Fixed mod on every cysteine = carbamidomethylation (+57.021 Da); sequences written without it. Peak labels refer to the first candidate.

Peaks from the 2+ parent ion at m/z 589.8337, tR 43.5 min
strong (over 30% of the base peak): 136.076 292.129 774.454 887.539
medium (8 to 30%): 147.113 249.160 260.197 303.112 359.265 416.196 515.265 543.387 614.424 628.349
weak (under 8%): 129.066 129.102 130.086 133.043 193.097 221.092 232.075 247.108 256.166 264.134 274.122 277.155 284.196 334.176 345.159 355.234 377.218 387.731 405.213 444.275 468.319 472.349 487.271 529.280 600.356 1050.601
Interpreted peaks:
* 147.11 = y1+
* 260.20 = y2+
* 359.27 = y3+
* 472.35 = y4+
* 543.39 = y5+
* 614.42 = y6+
* 774.45 = y7+
* 387.73 = y7++
* 887.54 = y8+
* 444.28 = y8++
* 1050.60 = y9+
* 129.07 = b2+
* 292.13 = b3+
* 405.21 = b4+
* 129.10 = y1-H2O+
* 130.09 = y1-NH3+
* 274.12 = b3-H2O+
* 264.13 = a3+
* 377.22 = a4+
* 193.10 = GY-CO internal
* 221.09 = GY internal
* 232.08 = CA internal
* 249.16 = YL-CO internal
* 256.17 = AAL internal
* 277.16 = YL internal
* 284.20 = ALV internal
* 303.11 = CAA internal
* 334.18 = GYL internal
* 345.16 = LCA internal
* 355.23 = AALV internal
* 416.20 = LCAA internal
* 133.04 = imm C(cam)
* 136.08 = imm Y
Best match: AGYLCAALVLK
Match probability: 99%
Not ruled out: none in contention
Mods: only the fixed ones; Molecular formula: C54H91N13O14S; Matched intensity: 92%; Neutral mass: 1177.653 Da; Residues the ladder does not order: A1-G2

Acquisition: Experimental condition: run type: standard. Fragmentation was carried out by HCD. Sample: chemically synthesised peptides.